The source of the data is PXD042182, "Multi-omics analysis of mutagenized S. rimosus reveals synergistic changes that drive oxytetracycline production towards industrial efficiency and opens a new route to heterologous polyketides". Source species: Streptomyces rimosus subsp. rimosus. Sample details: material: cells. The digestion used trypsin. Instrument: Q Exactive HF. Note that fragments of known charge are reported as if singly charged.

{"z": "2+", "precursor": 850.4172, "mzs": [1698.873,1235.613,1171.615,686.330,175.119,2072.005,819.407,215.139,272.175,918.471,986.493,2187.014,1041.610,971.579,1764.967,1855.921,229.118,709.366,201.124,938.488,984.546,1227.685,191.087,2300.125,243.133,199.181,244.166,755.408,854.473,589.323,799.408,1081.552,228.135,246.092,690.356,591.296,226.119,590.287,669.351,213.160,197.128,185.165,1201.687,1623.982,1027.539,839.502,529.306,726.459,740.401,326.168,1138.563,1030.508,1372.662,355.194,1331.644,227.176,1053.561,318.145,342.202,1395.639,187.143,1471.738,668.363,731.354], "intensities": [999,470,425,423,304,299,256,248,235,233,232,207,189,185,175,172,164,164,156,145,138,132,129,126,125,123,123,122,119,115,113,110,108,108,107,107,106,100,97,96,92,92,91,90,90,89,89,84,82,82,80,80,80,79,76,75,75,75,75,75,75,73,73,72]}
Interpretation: VELSEDLDLPPDMAR
Confidence in the match: probable, 90%
Alternatives: none found
Molecular formula: C72H118N18O27S
Monoisotopic mass: 1698.8135 Da
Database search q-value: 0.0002
Protein's organism: Streptomyces rimosus
Stretches of unproven order: V1-E2, S4-D8, P10-A14
Assigned peaks:
- 175.119: y(1)
- 686.330: y(6)
- 799.408: y(7)
- 229.118: b(2)
- 342.202: b(3)
- 201.124: a(2)